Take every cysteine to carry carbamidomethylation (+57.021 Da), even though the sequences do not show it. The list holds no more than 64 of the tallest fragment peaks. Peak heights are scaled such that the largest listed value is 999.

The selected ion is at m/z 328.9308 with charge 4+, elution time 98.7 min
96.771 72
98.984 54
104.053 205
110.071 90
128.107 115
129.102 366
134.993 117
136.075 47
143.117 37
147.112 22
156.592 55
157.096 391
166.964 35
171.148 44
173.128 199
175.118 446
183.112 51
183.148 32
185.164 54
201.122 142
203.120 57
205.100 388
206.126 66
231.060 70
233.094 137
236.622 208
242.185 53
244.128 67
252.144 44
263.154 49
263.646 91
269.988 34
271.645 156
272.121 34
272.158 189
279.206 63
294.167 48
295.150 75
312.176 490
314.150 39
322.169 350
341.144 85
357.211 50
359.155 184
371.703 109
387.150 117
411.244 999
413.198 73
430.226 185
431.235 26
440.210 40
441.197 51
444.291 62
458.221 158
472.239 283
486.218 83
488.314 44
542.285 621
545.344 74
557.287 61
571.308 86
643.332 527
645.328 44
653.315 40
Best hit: IKDDVVTMVHR
Confidence: high
Theoretical neutral mass: 1311.6969 Da
Labelled peaks: y1 +R at 175.118, y2 +H at 312.176, y2(2+) at 156.592, y3 +V at 411.244, y3(2+) at 206.126, y4 +M at 542.285, y4(2+) at 271.645, y5 +T at 643.332, y5(2+) at 322.169, y6(2+) +V at 371.703, b2 +IK at 242.185, b3 +D at 357.211, b4 +D at 472.239, b4(2+) at 236.622, b5 +V at 571.308, y2-18 at 294.167, y2-17 at 295.150, internal-VT-28 at 173.128, internal-VT-18 at 183.112, internal-VT at 201.122, internal-TM-28 at 205.100, internal-DD at 231.060, internal-TM at 233.094, internal-KD at 244.128, internal-KDD at 359.155, internal-KDDV at 458.221, imm(M) at 104.053, imm(H) at 110.071

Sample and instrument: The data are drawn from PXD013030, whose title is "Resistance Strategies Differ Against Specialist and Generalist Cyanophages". Sample details: organism: Synechococcus; treatment: cyanophage infection. The proteins underwent trypsin digestion. Fragmentation by HCD; spectra measured on Q Exactive.